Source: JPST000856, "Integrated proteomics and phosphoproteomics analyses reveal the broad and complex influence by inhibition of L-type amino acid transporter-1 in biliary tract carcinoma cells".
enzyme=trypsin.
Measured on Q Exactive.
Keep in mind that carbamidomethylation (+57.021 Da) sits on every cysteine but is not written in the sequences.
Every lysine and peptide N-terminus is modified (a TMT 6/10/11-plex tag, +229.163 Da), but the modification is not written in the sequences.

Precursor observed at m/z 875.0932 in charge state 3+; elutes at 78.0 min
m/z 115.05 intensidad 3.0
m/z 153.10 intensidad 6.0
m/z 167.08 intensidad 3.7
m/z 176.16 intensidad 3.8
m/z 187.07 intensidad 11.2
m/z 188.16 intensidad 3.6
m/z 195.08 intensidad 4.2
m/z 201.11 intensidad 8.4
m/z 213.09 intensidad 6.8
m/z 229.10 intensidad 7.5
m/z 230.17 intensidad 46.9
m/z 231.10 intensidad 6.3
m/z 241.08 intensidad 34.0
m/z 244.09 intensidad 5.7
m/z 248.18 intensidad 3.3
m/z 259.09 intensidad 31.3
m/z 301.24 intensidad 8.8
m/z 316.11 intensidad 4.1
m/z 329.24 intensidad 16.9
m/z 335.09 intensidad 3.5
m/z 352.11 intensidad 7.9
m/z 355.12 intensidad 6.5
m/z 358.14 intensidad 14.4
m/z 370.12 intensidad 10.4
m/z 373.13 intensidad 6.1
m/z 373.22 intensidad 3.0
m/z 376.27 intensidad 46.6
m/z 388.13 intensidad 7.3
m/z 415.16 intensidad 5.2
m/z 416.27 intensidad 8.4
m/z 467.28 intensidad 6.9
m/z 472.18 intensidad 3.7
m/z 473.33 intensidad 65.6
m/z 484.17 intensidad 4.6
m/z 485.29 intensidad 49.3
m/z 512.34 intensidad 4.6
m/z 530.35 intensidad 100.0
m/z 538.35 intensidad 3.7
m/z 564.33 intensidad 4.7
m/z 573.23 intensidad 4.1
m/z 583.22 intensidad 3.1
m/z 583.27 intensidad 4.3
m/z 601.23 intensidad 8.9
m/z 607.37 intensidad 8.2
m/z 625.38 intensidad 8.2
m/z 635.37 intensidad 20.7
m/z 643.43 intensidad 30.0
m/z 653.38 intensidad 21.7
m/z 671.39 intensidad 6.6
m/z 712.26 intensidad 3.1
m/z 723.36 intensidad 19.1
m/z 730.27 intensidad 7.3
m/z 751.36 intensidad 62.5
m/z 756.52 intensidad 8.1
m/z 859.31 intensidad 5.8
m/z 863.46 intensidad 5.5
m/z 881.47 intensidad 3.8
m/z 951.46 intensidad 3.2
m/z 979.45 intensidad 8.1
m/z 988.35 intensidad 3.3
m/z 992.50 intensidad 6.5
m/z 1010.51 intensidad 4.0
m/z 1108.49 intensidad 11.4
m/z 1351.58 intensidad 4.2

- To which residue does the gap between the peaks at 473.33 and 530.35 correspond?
  Gap: 57.02 | Match: glycine (G) | Residue mass: 57.02

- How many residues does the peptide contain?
  Residues: 20.

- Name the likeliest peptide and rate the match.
  * VSS[Phospho]PAPMEGGEEEEELLGPK (prob. 98%)

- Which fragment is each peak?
  376.27 is y1, 473.33 is y2, 530.35 is y3, 643.43 is y4, 756.52 is y5, 329.24 is b1, 416.27 is b2, 583.27 is b3, 751.36 is b5, 979.45 is b7, 1108.49 is b8, 1351.58 is b11, 512.34 is y3-H2O, 485.29 is b3-H3PO4, 653.38 is b5-H3PO4, 881.47 is b7-H3PO4, 1010.51 is b8-H3PO4, 301.24 is a1, 723.36 is a5, 951.46 is a7, 115.05 is int(GG), 187.07 is int(EG), 201.11 is int(PM-CO), 229.10 is int(PM), 231.10 is int(EE-CO), 241.08 is int(EE-H2O), 244.09 is int(EGG), 259.09 is int(EE), 316.11 is int(GEE), 358.14 is int(PME), 370.12 is int(EEE-H2O), 373.13 is int(EGGE), 388.13 is int(EEE), 415.16 is int(PMEG), 472.18 is int(PMEGG), 601.23 is int(PMEGGE), 230.17 is cleaved tag